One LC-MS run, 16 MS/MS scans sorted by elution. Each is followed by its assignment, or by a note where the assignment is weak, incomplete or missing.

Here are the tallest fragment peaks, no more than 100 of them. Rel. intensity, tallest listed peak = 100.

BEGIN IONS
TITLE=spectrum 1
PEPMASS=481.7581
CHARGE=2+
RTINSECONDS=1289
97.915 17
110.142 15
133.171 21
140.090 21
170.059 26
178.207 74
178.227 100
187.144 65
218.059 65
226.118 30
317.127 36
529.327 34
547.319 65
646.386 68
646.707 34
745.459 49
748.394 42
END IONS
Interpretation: GC[+57.0215]VVGTK[+114.0429]K (low) or GC[+57.0215]VVGTKK[+114.0429] (low)
From protein: Large ribosomal subunit protein uL3 (RPL3, P39023)
Organism: Homo sapiens
Fragment matches (first sequence): 218.06 is b2, 317.13 is b3, 547.32 is y4, 646.39 is y5, 745.46 is y6

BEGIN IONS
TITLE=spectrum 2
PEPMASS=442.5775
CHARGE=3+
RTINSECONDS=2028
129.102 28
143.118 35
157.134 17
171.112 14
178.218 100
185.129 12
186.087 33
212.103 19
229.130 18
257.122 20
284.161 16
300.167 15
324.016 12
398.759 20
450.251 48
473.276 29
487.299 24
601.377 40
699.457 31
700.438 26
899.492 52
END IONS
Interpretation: VAGGAAPSK[+114.0429]PASAK (low)
Fragment matches: 129.10 is y1-H2O, 143.12 is a2, 171.11 is b2, 186.09 is int AGG, 257.12 is int AGGA, 450.25 is y8^2, 473.28 is y5, 899.49 is y8

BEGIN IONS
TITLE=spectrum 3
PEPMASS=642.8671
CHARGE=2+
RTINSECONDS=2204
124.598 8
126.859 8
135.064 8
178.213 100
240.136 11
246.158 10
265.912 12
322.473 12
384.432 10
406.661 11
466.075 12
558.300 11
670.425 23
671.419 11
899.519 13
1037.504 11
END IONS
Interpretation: ASVQTQPAIK[+114.0429]K (low) or ASVQTQPAIKK[+114.0429] (very low)
Fragment matches (first sequence): 240.14 is b3-H2O, 670.43 is y5, 899.52 is y7

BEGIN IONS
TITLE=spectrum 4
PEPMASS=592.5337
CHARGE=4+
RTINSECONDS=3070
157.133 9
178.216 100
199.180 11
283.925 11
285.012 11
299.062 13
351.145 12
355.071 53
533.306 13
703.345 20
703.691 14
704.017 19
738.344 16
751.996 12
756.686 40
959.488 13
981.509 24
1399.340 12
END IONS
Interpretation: VC[+57.0215]K[+114.0429]SHLLNC[+57.0215]C[+57.0215]PHDVLSGTR (low)
Fragment matches: 533.31 is y5, 703.35 is y17^3, 756.69 is y18^3, 981.51 is y9

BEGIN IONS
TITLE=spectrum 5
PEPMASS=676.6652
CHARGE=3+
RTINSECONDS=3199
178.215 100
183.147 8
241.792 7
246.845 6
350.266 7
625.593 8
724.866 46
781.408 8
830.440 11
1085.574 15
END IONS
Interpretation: [-17.0265]-QEEPLPEHPQDGAK[+114.0429]LSR (low)
Fragment matches: 724.87 is y12^2, 781.41 is y13^2, 1085.57 is y9

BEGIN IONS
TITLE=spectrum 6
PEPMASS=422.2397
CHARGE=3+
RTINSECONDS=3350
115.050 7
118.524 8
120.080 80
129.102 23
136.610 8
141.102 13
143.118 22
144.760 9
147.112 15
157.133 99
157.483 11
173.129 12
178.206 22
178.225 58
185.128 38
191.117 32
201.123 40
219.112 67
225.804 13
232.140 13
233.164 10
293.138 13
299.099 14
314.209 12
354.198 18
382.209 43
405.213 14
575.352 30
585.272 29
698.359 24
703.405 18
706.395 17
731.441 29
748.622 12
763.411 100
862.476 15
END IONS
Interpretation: ALFAVPK[+114.0429]NYK (high)
Calculated mass: 1263.6976 Da
From protein: Cleavage and polyadenylation specificity factor subunit 5 (NUDT21, O43809)
Organism: Homo sapiens
Fragment matches: 120.08 is imm(F), 129.10 is y1-H2O, 147.11 is y1, 157.13 is a2, 185.13 is b2, 382.21 is y5^2, 763.41 is y5, 862.48 is y6

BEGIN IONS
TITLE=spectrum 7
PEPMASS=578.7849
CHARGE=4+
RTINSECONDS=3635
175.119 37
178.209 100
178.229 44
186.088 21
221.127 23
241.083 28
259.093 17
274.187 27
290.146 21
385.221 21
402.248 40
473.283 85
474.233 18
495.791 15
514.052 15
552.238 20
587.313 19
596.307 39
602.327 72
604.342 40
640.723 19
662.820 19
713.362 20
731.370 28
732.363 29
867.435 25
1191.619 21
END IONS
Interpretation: KTFNIK[+114.0429]NDFTEEEEAQVR (high)
Calculated mass: 2311.1081 Da
From protein: S-phase kinase-associated protein 1 (SKP1, P63208)
Organism: Homo sapiens
Fragment matches: 175.12 is y1, 241.08 is int EE-H2O, 259.09 is int EE, 274.19 is y2, 385.22 is y3-NH3, 402.25 is y3, 473.28 is y4, 474.23 is b4-NH3, 587.31 is b5-NH3, 602.33 is y5, 604.34 is b5, 713.36 is y6-H2O, 731.37 is y6

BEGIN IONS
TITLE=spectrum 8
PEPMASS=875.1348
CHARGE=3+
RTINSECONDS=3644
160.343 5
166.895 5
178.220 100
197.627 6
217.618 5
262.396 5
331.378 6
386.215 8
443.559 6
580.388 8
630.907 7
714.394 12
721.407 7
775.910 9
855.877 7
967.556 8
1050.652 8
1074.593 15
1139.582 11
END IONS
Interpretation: KGPLIAPGPDGAPAK[+114.0429]GDGPVGLGTPGGR (low)
Fragment matches: 386.22 is y4, 580.39 is b6, 714.39 is y8, 1074.59 is b12, 1139.58 is y13

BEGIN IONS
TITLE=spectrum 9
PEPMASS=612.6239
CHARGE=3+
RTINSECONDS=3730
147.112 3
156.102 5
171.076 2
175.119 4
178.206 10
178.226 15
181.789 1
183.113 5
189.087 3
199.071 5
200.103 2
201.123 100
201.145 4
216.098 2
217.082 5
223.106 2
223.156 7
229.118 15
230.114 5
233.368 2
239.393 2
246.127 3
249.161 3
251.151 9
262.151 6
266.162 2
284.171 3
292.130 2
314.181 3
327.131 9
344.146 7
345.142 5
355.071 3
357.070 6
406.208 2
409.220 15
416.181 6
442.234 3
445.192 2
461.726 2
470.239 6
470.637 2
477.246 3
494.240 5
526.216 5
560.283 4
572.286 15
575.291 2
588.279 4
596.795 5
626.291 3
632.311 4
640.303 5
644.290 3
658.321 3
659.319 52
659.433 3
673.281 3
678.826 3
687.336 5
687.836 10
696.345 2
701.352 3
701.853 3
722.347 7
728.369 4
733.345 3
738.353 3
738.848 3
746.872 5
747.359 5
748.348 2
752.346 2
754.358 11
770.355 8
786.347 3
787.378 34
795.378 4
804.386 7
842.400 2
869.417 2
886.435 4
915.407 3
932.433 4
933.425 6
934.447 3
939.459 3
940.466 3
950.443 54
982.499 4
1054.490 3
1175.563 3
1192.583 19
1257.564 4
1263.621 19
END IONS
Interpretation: DIDTQAK[+114.0429]YQSYFSR (very high)
Calculated mass: 1834.8486 Da
From protein: Deubiquitinase MYSM1 (MYSM1, Q5VVJ2)
Organism: Homo sapiens
Fragment matches: 175.12 is y1, 189.09 is int DT-CO, 199.07 is int DT-H2O, 200.10 is int QA, 201.12 is a2, 216.10 is int QS, 217.08 is int DT, 229.12 is b2, 230.11 is int TQ, 262.15 is y2, 292.13 is int YQ, 327.13 is int DTQ-H2O, 344.15 is b3, 345.14 is int DTQ, 406.21 is int K[+114.0429]Y, 409.22 is y3, 416.18 is int DTQA, 445.19 is b4, 477.25 is int AK[+114.0429]Y, 572.29 is y4, 588.28 is y8-NH3^2, 596.80 is y8^2, 626.29 is b6-H2O, 632.31 is y9^2, 644.29 is b6, 659.32 is y5, 687.34 is y10-H2O^2, 687.84 is y10-NH3^2, 696.35 is y10^2, 738.35 is y11-NH3^2, 738.85 is y11-NH3^2 isotope, 746.87 is y11^2, 770.36 is y6-NH3, 787.38 is y6, 795.38 is y12-H2O^2, 804.39 is y12^2, 869.42 is b7-NH3, 886.44 is b7, 932.43 is y7-H2O, 933.43 is y7-NH3, 950.44 is y7, 1175.56 is y8-NH3, 1192.58 is y8, 1263.62 is y9

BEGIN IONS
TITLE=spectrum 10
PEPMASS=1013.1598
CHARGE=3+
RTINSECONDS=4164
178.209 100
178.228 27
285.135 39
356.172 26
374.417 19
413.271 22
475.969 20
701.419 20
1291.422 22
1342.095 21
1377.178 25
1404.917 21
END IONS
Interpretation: FHAIGC[+57.0215]LETVEGEK[+114.0429]QQEHEVQWLR (low)
Fragment matches: 285.14 is b2, 356.17 is b3, 701.42 is y5, 1377.18 is y22^2

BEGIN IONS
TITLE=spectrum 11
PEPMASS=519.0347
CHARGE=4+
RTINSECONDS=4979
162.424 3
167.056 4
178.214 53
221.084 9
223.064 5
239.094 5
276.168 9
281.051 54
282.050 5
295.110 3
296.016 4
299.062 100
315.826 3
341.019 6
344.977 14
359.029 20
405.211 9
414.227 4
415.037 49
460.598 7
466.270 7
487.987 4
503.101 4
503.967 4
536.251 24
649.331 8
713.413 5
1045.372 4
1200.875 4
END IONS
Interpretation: K[+114.0429]FVSLDHIKELLMETR (low) or KFVSLDHIK[+114.0429]ELLMETR (very low)
From protein: DNA excision repair protein ERCC-6-like (ERCC6L, Q2NKX8)
Organism: Homo sapiens
Fragment matches (first sequence): 276.17 is y2, 405.21 is y3, 536.25 is y4, 649.33 is y5

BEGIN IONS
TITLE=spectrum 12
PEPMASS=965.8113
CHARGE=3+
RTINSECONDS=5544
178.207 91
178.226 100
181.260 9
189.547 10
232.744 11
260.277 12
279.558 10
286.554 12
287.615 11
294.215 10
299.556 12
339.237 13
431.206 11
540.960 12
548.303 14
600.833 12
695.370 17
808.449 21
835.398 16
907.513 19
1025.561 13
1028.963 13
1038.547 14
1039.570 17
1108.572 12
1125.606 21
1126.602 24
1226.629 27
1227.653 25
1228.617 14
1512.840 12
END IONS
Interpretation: DMTPLKPAEMQEANLTSMVLFMK[+114.0429]R (high)
Calculated mass: 2894.4163 Da
From protein: Putative pre-mRNA-splicing factor ATP-dependent RNA helicase DHX32 (DHX32, Q7L7V1)
Organism: Homo sapiens
Fragment matches: 339.24 is int PLK, 548.30 is y3, 695.37 is y4, 808.45 is y5, 835.40 is b15^2, 907.51 is y6, 1038.55 is y7, 1108.57 is y8-NH3, 1125.61 is y8, 1126.60 is y8 isotope, 1226.63 is y9

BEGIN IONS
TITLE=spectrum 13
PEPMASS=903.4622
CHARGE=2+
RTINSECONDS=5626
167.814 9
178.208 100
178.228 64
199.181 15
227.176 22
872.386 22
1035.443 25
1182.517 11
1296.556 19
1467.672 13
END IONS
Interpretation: ILLGLNFYGMDYATSK (high)
Calculated mass: 1804.9070 Da
From protein: Chitinase domain-containing protein 1 (CHID1, Q9BWS9)
Organism: Homo sapiens
Fragment matches: 199.18 is a2, 227.18 is b2, 872.39 is y8, 1035.44 is y9, 1182.52 is y10, 1296.56 is y11

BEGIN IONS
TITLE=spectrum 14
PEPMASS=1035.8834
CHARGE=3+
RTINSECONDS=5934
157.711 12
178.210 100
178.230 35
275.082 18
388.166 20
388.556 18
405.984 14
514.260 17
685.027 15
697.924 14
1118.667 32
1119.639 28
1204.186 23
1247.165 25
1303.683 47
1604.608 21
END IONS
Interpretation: C[+57.0215]NLLLSSVSIALGNTGC[+57.0215]QVPLFVQIHHK (low)
Fragment matches: 275.08 is b2, 388.17 is b3, 1118.67 is y9

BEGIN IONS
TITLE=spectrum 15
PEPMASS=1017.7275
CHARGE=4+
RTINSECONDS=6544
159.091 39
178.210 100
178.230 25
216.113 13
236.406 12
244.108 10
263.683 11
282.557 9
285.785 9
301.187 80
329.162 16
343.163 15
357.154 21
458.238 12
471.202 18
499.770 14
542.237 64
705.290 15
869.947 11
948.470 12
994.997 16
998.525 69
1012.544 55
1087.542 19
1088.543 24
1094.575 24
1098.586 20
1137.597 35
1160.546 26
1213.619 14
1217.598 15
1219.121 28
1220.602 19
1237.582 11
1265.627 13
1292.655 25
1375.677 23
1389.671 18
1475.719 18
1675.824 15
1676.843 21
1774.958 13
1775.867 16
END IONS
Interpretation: [+42.0106]-AGWNAYIDNLMADGTC[+57.0215]QDAAIVGYK[+114.0429]DSPSVWAAVPGK (high)
Calculated mass: 4066.8830 Da
From protein: Profilin-1 (PFN1, P07737)
Organism: Homo sapiens
Fragment matches: 159.09 is imm(W), 301.19 is y3, 329.16 is a3, 343.16 is int IDN, 357.15 is b3, 471.20 is b4, 542.24 is b5, 705.29 is b6, 1098.59 is y11, 1160.55 is b10, 1213.62 is y12, 1675.82 is y15

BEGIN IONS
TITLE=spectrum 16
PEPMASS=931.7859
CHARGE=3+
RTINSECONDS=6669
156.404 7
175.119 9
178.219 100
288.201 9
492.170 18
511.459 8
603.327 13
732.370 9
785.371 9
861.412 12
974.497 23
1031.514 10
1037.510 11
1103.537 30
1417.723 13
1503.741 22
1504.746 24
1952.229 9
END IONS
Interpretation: FDNDLQLAMELSAK[+114.0429]ELEEWELR (high)
Calculated mass: 2792.3327 Da
From protein: Ankyrin repeat domain-containing protein 13A (ANKRD13A, Q8IZ07)
Organism: Homo sapiens
Fragment matches: 175.12 is y1, 288.20 is y2, 492.17 is b4, 603.33 is y4, 732.37 is y5, 861.41 is y6, 974.50 is y7, 1103.54 is y8, 1503.74 is y11, 1504.75 is y11 isotope

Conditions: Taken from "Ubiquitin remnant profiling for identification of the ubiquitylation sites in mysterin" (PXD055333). The sample comes from Homo sapiens. Sample details: strain: HEK293T; material: cells; genotype: mysterin RING finger and RZ finger mutant (H4014N/H4509A) overexpression; extract: K-ε-GG ubiquitin remnant peptide enrichment. Proteolytic enzyme: trypsin. Peptides were fragmented with HCD and the spectra were recorded on Orbitrap Fusion Lumos.